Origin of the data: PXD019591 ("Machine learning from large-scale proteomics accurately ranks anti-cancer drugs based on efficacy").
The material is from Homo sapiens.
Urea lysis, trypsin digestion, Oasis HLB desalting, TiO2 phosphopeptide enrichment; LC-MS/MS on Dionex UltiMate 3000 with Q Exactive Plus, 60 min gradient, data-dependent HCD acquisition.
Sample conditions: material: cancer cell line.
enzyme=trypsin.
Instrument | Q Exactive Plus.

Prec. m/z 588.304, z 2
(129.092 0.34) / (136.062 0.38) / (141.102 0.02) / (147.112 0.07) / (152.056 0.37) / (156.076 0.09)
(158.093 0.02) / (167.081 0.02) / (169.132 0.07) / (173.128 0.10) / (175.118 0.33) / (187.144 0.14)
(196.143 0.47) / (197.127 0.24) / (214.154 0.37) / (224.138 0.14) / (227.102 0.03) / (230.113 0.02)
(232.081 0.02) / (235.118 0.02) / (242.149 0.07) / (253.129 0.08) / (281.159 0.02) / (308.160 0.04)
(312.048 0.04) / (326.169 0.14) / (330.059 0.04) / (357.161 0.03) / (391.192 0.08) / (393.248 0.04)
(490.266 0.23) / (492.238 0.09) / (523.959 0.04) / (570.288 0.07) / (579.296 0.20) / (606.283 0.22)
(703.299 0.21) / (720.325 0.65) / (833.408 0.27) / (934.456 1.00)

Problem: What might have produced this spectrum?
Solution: QITLNNTTDR (secure)

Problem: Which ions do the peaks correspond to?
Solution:
- 158.093: y1-NH3
- 175.118: y1
- 214.154: a2
- 224.138: b2-H2O
- 242.149: b2
- 326.169: b3-NH3
- 391.192: y3
- 492.238: y4
- 579.296: p-H2O++
- 606.283: y5
- 703.299: y6-NH3
- 720.325: y6
- 833.408: y7
- 934.456: y8

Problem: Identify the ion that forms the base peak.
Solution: The ion y8 gives the peak at m/z 934.456; it corresponds to the last 8 residues (TLNNTTDR), charge 1+.

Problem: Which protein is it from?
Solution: AP-3 complex subunit beta-1 (AP3B1, O00203), residues 903 to 912.

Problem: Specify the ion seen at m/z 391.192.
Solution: What appears at m/z 391.192 is y3, namely the last 3 residues (TDR), charge 1+.